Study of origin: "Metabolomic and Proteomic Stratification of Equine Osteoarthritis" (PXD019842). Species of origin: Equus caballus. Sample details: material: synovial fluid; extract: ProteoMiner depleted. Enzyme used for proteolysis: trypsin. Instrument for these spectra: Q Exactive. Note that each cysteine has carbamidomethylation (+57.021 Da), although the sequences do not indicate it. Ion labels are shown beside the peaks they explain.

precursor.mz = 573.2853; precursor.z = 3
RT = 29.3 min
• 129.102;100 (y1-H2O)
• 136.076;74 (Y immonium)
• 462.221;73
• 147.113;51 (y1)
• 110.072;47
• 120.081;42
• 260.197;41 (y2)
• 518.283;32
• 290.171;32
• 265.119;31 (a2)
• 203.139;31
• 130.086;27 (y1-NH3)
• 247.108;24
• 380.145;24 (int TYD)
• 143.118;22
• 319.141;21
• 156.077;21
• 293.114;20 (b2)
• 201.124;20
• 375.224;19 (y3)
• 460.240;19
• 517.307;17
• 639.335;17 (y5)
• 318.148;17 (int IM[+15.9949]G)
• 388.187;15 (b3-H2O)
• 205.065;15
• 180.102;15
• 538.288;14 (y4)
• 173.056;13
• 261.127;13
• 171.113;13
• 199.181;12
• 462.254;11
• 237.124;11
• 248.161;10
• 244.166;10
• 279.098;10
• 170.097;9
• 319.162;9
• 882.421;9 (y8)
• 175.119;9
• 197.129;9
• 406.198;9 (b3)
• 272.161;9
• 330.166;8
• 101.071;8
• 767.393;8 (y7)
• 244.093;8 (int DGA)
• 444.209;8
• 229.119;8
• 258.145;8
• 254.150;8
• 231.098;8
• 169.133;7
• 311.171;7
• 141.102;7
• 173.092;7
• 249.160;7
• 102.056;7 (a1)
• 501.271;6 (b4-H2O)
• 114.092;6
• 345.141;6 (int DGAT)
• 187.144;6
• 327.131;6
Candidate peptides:
1. EYLIM[+15.9949]GLDGATYDLK (confidence 99%)
Mods: oxidation on M5; Bonds covered: 9 of 14; Protein match: C4a anaphylatoxin (LOC100059239, A0A9L0R7H5); Precursor neutral mass: 1716.834 Da